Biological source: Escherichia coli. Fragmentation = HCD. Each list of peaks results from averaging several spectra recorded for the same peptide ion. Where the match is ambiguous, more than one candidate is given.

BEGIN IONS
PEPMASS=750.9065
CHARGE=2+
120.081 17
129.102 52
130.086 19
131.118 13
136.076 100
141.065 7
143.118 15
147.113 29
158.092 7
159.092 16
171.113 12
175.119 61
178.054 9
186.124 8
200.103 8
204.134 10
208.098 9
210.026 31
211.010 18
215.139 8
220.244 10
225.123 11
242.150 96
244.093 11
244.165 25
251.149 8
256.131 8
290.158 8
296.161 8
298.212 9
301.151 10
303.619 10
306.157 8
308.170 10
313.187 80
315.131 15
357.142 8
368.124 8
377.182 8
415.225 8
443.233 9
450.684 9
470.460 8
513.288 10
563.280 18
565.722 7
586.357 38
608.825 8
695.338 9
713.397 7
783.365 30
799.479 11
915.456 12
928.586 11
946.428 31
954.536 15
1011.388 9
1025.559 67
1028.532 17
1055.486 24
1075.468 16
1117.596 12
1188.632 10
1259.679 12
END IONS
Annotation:
147.113 y1 +K
586.357 y6
799.479 y8 +GK(fo)
1025.559 y10 +PE
513.288 y10^2+
1188.632 y11 +Y
1259.679 y12 +A
242.150 b2 +IQ
313.187 b3 +A
915.456 b8
129.102 y1-H2O
130.086 y1-NH3
225.123 b2-NH3
296.161 b3-NH3
200.103 internal-QA
256.131 internal-PSA
136.076 imm Y
Peptide: IQAYPEGK(fo)PSAIAK - high, 90%
Molecular formula: C68H109N17O21
Monoisotopic mass: 1499.7984 Da
Explained intensity: 47%
Protein: Protein YiiM (yiiM, P32157)
Protein positions: 12-25
Stretches of unproven order: I1-Q2, P5-E6, G7-K8, P9-A13